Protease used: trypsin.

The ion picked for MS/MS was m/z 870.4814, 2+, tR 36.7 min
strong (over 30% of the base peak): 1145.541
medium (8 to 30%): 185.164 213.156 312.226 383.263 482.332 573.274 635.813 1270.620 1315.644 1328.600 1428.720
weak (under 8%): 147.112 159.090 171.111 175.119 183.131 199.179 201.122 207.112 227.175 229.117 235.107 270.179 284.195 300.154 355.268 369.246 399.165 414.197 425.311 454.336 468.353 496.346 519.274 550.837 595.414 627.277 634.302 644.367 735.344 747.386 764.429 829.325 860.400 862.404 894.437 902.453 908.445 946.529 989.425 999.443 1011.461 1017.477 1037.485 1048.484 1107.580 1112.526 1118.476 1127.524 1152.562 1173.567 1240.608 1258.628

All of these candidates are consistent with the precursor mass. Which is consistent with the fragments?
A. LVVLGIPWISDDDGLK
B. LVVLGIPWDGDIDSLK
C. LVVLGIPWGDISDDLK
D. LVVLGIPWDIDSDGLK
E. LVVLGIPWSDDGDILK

Choice D, LVVLGIPWDIDSDGLK.

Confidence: confident
Marked peaks: 1145.541 = y_10, 1315.644 = y_12, 213.156 = b_2, 383.263 = internal-VLGI, 482.332 = b_5, 312.226 = b_3, 185.164 = a_2, 1428.720 = y_13, 573.274 = y_10++, 519.274 = y_5, 454.336 = a_5, 1127.524 = y_10-H2O, 270.179 = internal-VLG, 862.404 = y_8, 369.246 = internal-VVLG, 284.195 = internal-LGI, 634.302 = y_6, 747.386 = y_7, 1240.608 = y_11-H2O, 159.090 = imm(W), 399.165 = internal-PWD, 627.277 = internal-PWDID, 1048.484 = y_9, 595.414 = b_6, 1258.628 = y_11, 229.117 = internal-DI, 147.112 = y_1, 171.111 = internal-LG, 425.311 = b_4, 201.122 = internal-DI-CO